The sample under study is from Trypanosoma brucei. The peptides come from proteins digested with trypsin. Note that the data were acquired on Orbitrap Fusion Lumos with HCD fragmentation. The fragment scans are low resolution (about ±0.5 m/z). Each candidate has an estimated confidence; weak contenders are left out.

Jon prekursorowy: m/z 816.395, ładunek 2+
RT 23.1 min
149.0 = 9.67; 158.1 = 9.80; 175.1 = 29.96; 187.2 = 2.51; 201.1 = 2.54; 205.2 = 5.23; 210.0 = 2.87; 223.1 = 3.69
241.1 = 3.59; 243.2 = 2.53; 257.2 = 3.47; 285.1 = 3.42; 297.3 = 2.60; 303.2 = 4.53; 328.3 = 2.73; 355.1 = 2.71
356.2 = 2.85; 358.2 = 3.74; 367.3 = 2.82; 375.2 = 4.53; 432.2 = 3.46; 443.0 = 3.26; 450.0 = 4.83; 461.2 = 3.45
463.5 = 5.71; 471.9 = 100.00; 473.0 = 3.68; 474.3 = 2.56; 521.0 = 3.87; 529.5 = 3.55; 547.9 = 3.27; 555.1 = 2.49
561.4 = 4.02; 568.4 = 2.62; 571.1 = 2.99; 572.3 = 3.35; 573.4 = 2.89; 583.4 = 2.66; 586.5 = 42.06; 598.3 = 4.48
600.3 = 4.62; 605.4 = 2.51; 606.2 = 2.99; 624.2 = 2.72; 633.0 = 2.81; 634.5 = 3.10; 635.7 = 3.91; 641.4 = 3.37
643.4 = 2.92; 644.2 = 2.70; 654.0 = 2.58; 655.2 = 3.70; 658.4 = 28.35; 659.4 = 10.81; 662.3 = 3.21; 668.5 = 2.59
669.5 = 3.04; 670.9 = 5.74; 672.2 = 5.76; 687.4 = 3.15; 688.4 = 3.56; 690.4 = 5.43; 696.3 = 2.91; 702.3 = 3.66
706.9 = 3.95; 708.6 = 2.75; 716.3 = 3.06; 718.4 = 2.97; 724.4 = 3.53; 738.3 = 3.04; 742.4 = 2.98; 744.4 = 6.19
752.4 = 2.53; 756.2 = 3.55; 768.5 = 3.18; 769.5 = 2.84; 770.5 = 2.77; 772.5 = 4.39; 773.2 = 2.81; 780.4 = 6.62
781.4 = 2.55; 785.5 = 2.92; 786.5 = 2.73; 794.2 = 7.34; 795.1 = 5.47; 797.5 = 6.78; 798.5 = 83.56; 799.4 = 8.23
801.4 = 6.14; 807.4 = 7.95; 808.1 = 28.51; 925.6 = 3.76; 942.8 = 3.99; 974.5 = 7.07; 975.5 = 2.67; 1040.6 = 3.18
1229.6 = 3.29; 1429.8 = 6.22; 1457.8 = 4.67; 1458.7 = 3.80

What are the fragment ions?
175.1 y1, 375.2 y3, 474.3 y4, 561.4 y5, 658.4 y6, 471.9 y8(2+), 586.5 y10(2+), 461.2 b6, 690.4 b8, 974.5 b10, 1457.8 b15, 158.1 y1-17, 257.2 y2-17, 641.4 y6-17, 797.5 y7-17, 925.6 y8-17, 1040.6 y9-17, 328.3 b5-18, 659.4 y6 13C, 975.5 b10 13C, 1458.7 b15 13C

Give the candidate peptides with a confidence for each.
{"SGGSGDNDQRPSVTVR": "confident, 98%"}

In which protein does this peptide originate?
Uncharacterized protein (Tb07.27M11.920, Q57WP3), residues 491 to 506.

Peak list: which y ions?
y1, y3, y4, y5, y6, y8 and y10.